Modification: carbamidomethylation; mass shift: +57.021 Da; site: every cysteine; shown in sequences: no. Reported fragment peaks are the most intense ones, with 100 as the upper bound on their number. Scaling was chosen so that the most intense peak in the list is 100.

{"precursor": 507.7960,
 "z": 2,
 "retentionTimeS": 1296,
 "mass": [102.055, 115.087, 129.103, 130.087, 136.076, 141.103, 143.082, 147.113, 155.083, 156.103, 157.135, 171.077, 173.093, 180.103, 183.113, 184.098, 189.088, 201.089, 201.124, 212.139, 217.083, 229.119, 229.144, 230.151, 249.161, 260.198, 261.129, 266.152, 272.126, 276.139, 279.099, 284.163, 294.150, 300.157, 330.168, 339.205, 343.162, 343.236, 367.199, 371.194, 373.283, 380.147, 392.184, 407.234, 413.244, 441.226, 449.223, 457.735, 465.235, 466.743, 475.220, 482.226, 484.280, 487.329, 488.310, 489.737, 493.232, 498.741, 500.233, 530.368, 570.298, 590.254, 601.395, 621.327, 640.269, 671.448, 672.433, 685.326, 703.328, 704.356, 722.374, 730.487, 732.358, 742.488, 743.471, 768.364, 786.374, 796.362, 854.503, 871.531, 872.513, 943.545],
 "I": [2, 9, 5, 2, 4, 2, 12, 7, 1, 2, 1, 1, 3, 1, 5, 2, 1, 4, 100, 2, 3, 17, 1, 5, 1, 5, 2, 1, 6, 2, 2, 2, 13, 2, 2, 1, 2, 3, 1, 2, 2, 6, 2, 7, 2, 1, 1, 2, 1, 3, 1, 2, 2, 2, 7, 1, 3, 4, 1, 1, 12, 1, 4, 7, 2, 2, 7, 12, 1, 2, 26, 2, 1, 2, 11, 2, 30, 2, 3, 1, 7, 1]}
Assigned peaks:
102.06,immonium E
115.09,a2+
129.10,y1-H2O+
130.09,y1-NH3+
143.08,b2+
147.11,y1+
260.20,y2+
272.13,b3+
343.16,b4+
373.28,y3+
488.31,y4+
601.40,y5+
672.43,y6+
743.47,y7+
854.50,y8-H2O+
872.51,y8+
943.55,y9+
Top hit: AAEAAIN[+0.9840]ILK
Est. probability: 99%
Formula: C45H79N11O15; Intensity explained: 22%; Backbone bonds with an ion: 9 of 9; Species: Homo sapiens; Stretches of unproven order: none

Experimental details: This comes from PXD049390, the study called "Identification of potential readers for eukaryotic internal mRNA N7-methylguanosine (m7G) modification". Source species: Homo sapiens. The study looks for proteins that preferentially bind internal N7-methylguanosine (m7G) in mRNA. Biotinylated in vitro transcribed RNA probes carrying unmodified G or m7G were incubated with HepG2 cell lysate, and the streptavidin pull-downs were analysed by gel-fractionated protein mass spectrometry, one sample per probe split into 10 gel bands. Sample conditions: strain: HepG2; material: cell lysate; extract: biotinylated RNA probe streptavidin pull-down; fraction: gel band 07. Cleaved with trypsin. Data acquired on Orbitrap Fusion Lumos.